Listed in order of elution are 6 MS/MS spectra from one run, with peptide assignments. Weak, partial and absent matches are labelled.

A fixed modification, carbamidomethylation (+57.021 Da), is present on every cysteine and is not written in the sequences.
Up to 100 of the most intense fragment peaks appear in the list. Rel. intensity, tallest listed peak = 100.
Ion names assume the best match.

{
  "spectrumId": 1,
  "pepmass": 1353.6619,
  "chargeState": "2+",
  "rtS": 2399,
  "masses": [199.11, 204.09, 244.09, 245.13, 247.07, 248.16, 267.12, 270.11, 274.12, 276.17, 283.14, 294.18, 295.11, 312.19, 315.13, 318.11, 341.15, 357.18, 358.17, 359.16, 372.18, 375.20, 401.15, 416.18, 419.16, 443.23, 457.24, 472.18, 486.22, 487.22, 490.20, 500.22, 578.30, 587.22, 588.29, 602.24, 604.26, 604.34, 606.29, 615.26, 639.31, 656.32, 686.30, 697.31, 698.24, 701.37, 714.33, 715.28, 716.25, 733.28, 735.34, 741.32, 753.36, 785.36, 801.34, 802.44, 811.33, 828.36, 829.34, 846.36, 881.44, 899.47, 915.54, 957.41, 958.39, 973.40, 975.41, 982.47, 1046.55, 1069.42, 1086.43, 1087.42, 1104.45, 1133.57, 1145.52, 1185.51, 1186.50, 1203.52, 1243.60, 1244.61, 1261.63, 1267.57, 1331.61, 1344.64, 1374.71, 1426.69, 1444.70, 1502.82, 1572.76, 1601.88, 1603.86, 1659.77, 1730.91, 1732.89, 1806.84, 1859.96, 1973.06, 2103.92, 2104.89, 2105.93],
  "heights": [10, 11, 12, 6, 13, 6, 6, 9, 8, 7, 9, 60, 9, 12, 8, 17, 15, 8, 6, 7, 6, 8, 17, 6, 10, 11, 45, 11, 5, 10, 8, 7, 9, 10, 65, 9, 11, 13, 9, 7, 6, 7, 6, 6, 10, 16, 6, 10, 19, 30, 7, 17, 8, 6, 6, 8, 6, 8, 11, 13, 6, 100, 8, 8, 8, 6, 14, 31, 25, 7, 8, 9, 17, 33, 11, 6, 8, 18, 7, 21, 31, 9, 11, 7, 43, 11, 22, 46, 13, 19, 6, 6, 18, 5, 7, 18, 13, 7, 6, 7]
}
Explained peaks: 199.11 -> internal PT; 244.09 -> internal NE; 245.13 -> internal FP; 247.07 -> b2; 267.12 -> internal MY-CO; 276.17 -> y2-H2O; 294.18 -> y2; 295.11 -> internal MY; 312.19 -> internal PTI; 315.13 -> internal ANE; 318.11 -> b3; 357.18 -> internal NEL; 359.16 -> internal DATA; 401.15 -> b4-H2O; 416.18 -> internal TANE; 419.16 -> b4; 443.23 -> internal PTIM; 457.24 -> y3; 472.18 -> b5-H2O; 486.22 -> internal NELE; 490.20 -> b5; 587.22 -> b6-NH3; 588.29 -> y4; 606.29 -> internal PTIMY; 701.37 -> y5; 716.25 -> b7-NH3; 733.28 -> b7; 753.36 -> internal PTIMYF; 828.36 -> b8-H2O; 829.34 -> b8-NH3; 846.36 -> b8; 899.47 -> y7; 958.39 -> b9-NH3; 975.41 -> b9; 1046.55 -> y8; 1086.43 -> b10-H2O; 1087.42 -> b10-NH3; 1104.45 -> b10; 1133.57 -> y9; 1185.51 -> b11-H2O; 1186.50 -> b11-NH3; 1203.52 -> b11; 1244.61 -> y10-NH3; 1261.63 -> y10; 1331.61 -> b12; 1344.64 -> p-NH3++; 1374.71 -> y11; 1426.69 -> b13-H2O; 1444.70 -> b13; 1502.82 -> y12; 1572.76 -> b14; 1601.88 -> y13; 1730.91 -> y14; 1859.96 -> y15; 1973.06 -> y16
Best hit: MDATANELEEVKIQSFPTIMYFK with an M+1 precursor, probability 99%
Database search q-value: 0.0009 | Source protein: Protein disulfide-isomerase (M513_06612, A0A085N2H7) | Position in protein: 421-443 | Neutral mass: 2705.309 Da (M+1 peak)

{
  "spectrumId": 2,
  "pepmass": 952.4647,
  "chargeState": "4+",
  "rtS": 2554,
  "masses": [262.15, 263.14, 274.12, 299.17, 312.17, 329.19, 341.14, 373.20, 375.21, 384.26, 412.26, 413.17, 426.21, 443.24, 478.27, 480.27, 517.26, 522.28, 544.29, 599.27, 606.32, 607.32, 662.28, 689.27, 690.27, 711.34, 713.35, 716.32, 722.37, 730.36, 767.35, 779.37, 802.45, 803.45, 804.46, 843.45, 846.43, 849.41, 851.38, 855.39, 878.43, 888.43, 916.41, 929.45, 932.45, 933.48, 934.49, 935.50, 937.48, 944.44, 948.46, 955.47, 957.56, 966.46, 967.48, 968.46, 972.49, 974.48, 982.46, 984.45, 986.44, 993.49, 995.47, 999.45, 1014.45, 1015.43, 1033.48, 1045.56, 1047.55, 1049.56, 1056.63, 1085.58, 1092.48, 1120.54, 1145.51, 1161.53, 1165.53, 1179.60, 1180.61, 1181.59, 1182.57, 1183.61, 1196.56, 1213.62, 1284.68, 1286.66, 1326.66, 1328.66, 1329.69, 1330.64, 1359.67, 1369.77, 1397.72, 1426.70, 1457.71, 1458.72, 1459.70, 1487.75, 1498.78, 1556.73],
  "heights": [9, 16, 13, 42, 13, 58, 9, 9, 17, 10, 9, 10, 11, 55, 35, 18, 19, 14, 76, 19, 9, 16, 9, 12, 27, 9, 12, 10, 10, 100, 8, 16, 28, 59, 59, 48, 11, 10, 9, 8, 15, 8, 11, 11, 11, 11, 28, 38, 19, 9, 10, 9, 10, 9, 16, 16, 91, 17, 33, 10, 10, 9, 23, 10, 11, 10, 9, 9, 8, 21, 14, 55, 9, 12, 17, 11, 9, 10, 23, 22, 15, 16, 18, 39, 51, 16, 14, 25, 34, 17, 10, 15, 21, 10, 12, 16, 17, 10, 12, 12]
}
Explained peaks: 299.17 -> b3; 312.17 -> y3-NH3; 329.19 -> y3; 384.26 -> a4; 412.26 -> b4; 426.21 -> y4-NH3; 443.24 -> y4; 544.29 -> y5; 607.32 -> y10++; 713.35 -> b14++; 730.36 -> y6; 843.45 -> y7; 955.47 -> y8-NH3; 967.48 -> a10; 972.49 -> y8; 995.47 -> b10; 1033.48 -> b20++; 1085.58 -> y9; 1145.51 -> b22-H2O++; 1182.57 -> y21-NH3++; 1196.56 -> b23-NH3++; 1213.62 -> y10; 1284.68 -> y11; 1556.73 -> b15
Best hit: LANLGCATGHPSFVMSTSFSNQTLAQIELWTNPGR with an M+1 precursor, probability 55%; LANLGCATGHPSFVMSTSFSN[Deamidated]QTLAQIELWTNPGR, probability 30%; LANLGCATGHPSFVMSTSFSNQ[Deamidated]TLAQIELWTNPGR, probability 5%
The extra dalton could be deamidation or an isotope peak.
Source protein: Adenosylhomocysteinase (M513_01073, A0A085MXD7) | Position in protein: 391-425 | Neutral mass: 3805.830 Da (M+1 peak)

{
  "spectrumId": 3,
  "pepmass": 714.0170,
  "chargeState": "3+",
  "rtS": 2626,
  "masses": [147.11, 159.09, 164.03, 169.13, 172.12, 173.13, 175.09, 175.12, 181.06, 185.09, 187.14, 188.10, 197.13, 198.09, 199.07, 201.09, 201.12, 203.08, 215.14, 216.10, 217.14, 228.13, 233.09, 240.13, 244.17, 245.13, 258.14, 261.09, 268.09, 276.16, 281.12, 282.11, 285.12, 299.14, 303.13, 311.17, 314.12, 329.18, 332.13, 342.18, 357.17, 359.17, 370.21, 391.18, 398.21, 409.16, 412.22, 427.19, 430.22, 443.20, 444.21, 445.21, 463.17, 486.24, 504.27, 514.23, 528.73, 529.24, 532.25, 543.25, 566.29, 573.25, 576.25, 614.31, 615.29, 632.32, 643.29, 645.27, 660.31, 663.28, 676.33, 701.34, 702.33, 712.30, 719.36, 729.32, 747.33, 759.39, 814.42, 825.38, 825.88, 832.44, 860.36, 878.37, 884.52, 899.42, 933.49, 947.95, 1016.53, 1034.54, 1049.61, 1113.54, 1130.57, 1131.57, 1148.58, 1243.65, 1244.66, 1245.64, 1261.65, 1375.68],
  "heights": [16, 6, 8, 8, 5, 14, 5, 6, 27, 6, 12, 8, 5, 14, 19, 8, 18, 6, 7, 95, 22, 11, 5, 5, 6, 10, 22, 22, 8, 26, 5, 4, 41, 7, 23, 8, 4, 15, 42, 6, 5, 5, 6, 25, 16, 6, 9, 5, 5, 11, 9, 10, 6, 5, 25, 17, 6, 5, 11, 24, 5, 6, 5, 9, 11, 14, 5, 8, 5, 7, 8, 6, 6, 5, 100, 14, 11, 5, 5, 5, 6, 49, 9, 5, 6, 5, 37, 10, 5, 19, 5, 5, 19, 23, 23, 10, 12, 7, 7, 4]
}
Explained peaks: 147.11 -> y1; 173.13 -> internal SI-CO; 175.09 -> internal AM-CO; 187.14 -> internal TI-CO; 188.10 -> a2; 197.13 -> internal TI-H2O; 198.09 -> b2-H2O; 199.07 -> b2-NH3; 201.09 -> internal EA; 201.12 -> internal SI; 203.08 -> internal AM; 215.14 -> internal TI; 216.10 -> b2; 217.14 -> internal IM-CO; 228.13 -> internal LN; 233.09 -> internal ME-CO; 245.13 -> internal IM; 258.14 -> y2-H2O; 261.09 -> internal ME; 276.16 -> y2; 285.12 -> b3-H2O; 303.13 -> b3; 311.17 -> internal QSI-H2O; 314.12 -> internal MEA-H2O; 329.18 -> internal QSI; 332.13 -> internal MEA; 357.17 -> internal QLD; 391.18 -> y3; 398.21 -> b4-H2O; 444.21 -> internal SQLD; 445.21 -> internal IMEA; 463.17 -> internal MEAM; 504.27 -> y4; 529.24 -> b5-H2O; 614.31 -> y5-H2O; 615.29 -> y5-NH3; 632.32 -> y5; 702.33 -> y6-NH3; 719.36 -> y6; 729.32 -> b7-H2O; 747.33 -> b7; 832.44 -> y7; 860.36 -> b8-H2O; 878.37 -> b8; 933.49 -> y8; 1016.53 -> y9-H2O; 1034.54 -> y9; 1130.57 -> y10-H2O; 1131.57 -> y10-H2O isotope; 1148.58 -> y10; 1243.65 -> y11-H2O; 1244.66 -> y11-H2O isotope; 1375.68 -> y12-NH3
Best hit: SQSIMEAMLNTTISQLDEK with an M+1 precursor, probability 99%
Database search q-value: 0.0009 | Source protein: DUF7596 domain-containing protein (M513_02030, A0A085N294) | Position in protein: 380-398 | Neutral mass: 2139.029 Da (M+1 peak)

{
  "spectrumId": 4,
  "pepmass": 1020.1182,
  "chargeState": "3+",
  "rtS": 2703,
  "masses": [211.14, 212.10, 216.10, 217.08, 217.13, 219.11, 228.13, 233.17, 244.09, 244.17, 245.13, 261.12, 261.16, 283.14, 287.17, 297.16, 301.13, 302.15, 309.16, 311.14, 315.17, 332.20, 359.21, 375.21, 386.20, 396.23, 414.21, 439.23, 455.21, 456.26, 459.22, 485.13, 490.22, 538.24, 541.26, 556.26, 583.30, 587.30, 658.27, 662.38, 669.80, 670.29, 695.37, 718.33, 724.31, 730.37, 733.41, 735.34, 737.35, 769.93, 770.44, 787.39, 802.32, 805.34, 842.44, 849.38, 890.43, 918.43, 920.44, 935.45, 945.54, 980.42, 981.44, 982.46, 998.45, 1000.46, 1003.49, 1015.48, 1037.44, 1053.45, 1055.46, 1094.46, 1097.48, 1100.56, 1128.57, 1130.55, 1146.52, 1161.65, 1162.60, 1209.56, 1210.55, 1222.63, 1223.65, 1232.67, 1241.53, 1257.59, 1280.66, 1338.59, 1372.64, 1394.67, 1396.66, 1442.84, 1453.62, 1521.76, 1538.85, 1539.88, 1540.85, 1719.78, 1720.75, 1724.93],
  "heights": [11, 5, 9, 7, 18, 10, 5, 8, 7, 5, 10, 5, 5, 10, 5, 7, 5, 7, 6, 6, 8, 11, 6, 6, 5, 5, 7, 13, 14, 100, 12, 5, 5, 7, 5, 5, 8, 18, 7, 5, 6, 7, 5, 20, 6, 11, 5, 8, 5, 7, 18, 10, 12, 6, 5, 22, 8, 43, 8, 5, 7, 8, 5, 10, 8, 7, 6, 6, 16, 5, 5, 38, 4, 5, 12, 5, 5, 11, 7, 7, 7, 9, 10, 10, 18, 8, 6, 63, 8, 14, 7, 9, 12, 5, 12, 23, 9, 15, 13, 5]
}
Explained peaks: 211.14 -> internal PL; 217.08 -> internal DT; 233.17 -> a2; 245.13 -> y2-NH3; 261.16 -> b2; 283.14 -> b5-H2O++; 302.15 -> internal PFG; 359.21 -> y3; 439.23 -> y4-NH3; 455.21 -> internal PLED; 456.26 -> y4; 583.30 -> b5; 587.30 -> y5; 669.80 -> y12++; 670.29 -> y12++ isotope; 718.33 -> y6; 730.37 -> b6; 737.35 -> b13++; 787.39 -> b7; 849.38 -> y7; 890.43 -> a8; 918.43 -> b8; 980.42 -> y8; 998.45 -> b9-NH3; 1015.48 -> b9; 1037.44 -> y9; 1094.46 -> y10; 1128.57 -> b10; 1241.53 -> y11; 1257.59 -> b11; 1338.59 -> y12; 1372.64 -> b12; 1453.62 -> y13; 1719.78 -> b15
Best hit: LFGQHFGMPLEDTMDPFGGMMMMPPSR with an M+1 precursor, probability 99%
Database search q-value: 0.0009 | Source protein: SHSP domain-containing protein (M513_06939, A0A085M4T0) | Position in protein: 22-48 | Neutral mass: 3057.333 Da (M+1 peak)

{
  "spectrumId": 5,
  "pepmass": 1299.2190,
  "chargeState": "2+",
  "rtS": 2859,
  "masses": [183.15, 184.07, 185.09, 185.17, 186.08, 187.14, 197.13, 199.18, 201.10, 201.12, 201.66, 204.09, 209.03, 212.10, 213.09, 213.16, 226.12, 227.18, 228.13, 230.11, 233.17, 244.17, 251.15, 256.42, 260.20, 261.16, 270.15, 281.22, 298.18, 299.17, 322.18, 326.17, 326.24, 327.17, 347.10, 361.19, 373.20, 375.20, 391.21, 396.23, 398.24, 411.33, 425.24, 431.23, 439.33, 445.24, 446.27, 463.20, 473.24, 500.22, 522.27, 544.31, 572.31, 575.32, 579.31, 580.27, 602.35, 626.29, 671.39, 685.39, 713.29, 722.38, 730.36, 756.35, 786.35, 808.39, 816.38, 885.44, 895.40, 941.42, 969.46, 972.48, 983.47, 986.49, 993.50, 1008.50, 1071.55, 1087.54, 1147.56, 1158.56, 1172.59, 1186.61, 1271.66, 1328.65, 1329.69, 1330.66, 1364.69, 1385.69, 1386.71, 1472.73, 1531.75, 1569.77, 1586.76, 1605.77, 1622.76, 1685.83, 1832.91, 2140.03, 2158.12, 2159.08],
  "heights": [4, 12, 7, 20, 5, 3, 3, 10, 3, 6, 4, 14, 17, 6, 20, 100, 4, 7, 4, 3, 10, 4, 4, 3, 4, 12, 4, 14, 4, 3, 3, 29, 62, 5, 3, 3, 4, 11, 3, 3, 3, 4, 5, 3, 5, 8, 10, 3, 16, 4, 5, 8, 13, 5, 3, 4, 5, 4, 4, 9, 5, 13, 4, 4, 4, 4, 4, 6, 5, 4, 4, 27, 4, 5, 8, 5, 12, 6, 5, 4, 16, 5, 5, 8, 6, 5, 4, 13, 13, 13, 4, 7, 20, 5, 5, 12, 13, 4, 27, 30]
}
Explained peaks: 185.09 -> internal PD-CO; 185.17 -> a2; 199.18 -> internal LI-CO; 201.12 -> internal VT; 213.09 -> internal PD; 213.16 -> b2; 227.18 -> internal LI; 233.17 -> internal LF-CO; 260.20 -> y2; 261.16 -> internal LF; 326.24 -> b3; 361.19 -> internal FVN; 411.33 -> a4; 439.33 -> b4; 446.27 -> y3; 473.24 -> internal PDLF; 572.31 -> internal PDLFV; 575.32 -> y4; 722.38 -> y5; 885.44 -> y6; 972.48 -> y7; 1071.55 -> y8; 1172.59 -> y9; 1271.66 -> y10; 1385.69 -> y12; 1472.73 -> y13; 1569.77 -> y14-NH3; 1586.76 -> y14; 1685.83 -> y15; 1832.91 -> y16; 2158.12 -> y19
Best hit: VLIIPDLFVNSGGVTVSYFEWLK with an M+1 precursor, probability 99%
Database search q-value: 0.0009 | Source protein: glutamate dehydrogenase [NAD(P)(+)] (M513_07419, A0A085M3C7) | Position in protein: 38-60 | Neutral mass: 2596.423 Da (M+1 peak)

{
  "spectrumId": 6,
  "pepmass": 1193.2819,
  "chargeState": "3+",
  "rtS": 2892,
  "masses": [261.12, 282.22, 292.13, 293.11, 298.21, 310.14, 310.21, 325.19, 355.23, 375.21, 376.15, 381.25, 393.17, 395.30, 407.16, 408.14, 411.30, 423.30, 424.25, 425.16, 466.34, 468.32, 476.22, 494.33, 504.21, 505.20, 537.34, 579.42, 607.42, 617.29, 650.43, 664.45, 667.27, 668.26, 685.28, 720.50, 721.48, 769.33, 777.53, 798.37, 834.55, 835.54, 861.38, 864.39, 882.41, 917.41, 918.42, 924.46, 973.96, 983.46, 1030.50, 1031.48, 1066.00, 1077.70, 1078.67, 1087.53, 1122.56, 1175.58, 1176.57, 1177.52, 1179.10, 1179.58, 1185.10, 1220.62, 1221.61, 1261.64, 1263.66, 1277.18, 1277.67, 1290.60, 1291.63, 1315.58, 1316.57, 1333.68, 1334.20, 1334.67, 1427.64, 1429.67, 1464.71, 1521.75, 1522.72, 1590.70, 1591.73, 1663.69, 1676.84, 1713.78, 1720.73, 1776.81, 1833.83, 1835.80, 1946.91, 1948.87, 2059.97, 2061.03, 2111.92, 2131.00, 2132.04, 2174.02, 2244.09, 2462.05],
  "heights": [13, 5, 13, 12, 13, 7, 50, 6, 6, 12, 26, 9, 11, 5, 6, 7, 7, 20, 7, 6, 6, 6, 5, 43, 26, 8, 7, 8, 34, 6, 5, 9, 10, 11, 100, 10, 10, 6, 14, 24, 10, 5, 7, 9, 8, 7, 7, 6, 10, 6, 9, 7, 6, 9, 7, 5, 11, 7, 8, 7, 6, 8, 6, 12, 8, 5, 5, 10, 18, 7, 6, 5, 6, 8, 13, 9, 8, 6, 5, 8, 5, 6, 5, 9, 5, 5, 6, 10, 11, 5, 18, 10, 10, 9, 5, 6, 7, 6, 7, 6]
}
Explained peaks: 292.13 -> y2-H2O; 293.11 -> y2-NH3; 298.21 -> internal ILA; 310.14 -> y2; 310.21 -> internal IPV; 325.19 -> b3; 355.23 -> internal ALIG; 376.15 -> internal PYD; 407.16 -> y3-H2O; 408.14 -> y3-NH3; 411.30 -> internal ILAL; 423.30 -> internal IPVI; 424.25 -> b4; 425.16 -> y3; 494.33 -> internal PVILA; 504.21 -> internal PYDQ; 537.34 -> b5; 607.42 -> internal PVILAL; 650.43 -> b6; 667.27 -> y5-H2O; 668.26 -> y5-NH3; 685.28 -> y5; 798.37 -> y6; 834.55 -> b8; 1221.61 -> b21-NH3++; 1334.20 -> b23++; 1464.71 -> y24++; 1713.78 -> y14; 2111.92 -> y17
Best hit: NIPVILALIGIWYHNFFGCETHALLPYDQY, probability 90%
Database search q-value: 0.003 | Source protein: Glucose-6-phosphate isomerase (M513_06373, A0A085M671) | Position in protein: 465-494 | Neutral mass: 3576.824 Da

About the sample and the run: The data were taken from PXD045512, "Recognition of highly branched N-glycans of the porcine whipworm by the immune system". The analysed material came from Trichuris suis. The study characterises N-glycans of the porcine whipworm Trichuris suis and tests their recognition by lectins, C-reactive protein and infected pig sera using a natural glycan microarray. The deposited LC-MS/MS run is a proteomic identification of a selected SDS-PAGE gel band from worm material. SDS-PAGE band excised, reduced, alkylated, in-gel trypsin digestion; nano-LC on Acclaim PepMap C18 (25 cm) with acetonitrile/formic acid gradient; Q Exactive HF Orbitrap, positive mode, top-10 HCD data-dependent acquisition. The sample was digested using trypsin.